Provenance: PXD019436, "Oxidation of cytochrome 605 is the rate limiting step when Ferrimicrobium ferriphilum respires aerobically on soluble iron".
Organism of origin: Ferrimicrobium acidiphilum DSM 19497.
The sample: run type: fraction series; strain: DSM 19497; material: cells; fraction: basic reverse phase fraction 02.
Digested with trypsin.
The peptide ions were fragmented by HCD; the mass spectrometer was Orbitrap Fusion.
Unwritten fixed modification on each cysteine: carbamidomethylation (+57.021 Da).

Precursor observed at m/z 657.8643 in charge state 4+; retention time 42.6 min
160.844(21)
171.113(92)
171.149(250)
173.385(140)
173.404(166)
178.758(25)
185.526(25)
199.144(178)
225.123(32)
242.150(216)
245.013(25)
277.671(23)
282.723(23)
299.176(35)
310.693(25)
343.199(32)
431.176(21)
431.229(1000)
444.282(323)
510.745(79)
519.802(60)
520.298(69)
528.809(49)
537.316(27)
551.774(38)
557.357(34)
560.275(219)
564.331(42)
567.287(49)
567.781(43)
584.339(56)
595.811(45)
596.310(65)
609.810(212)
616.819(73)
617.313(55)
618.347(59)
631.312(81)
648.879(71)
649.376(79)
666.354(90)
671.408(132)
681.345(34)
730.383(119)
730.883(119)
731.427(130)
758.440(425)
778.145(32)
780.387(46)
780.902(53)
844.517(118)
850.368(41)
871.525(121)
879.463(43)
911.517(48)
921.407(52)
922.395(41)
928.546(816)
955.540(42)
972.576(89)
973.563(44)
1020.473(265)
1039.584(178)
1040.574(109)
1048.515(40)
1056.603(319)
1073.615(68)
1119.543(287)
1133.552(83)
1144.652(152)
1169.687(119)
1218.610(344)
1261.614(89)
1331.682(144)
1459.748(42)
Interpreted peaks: y(9) at 928.546, y(7) at 758.440, b(12) at 1218.610, y(4) at 444.282, y(10) at 1056.603, b(11) at 1119.543, a(2) at 171.149, b(11)²⁺ at 560.275, internal-LQ at 242.150, b(12)²⁺ at 609.810, b(2) at 199.144, y(10)-NH3 at 1039.584, b(13) at 1331.682, y(6) at 671.408, y(8) at 871.525, b(14)²⁺ M+1 at 730.883, b(14)²⁺ at 730.383, y(11) at 1169.687, internal-AV at 171.113, b(13)²⁺ at 666.354, y(12)²⁺ at 649.376, y(10)-NH3²⁺ at 520.298, y(10)-H2O²⁺ at 519.802, y(10)²⁺ at 528.809, y(9)-NH3 at 911.517, y(18)²⁺ at 973.563, b(17)²⁺ at 879.463, b(14) at 1459.748, b(10) at 1048.515
Peptide matches:
1) VVGTDPNHDIAVLQIQGLSNLPTVK - 0.99
Theoretical neutral mass: 2627.4283 Da | Precursor mass error: -0.1 ppm | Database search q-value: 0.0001 | Protein match: Putative serine protease HtrA (htrA, A0A0D8FYJ5) | Species: Ferrimicrobium acidiphilum | Order not fixed by the main ion series: G3-N7, H8-I10, N20-L21, P22-K25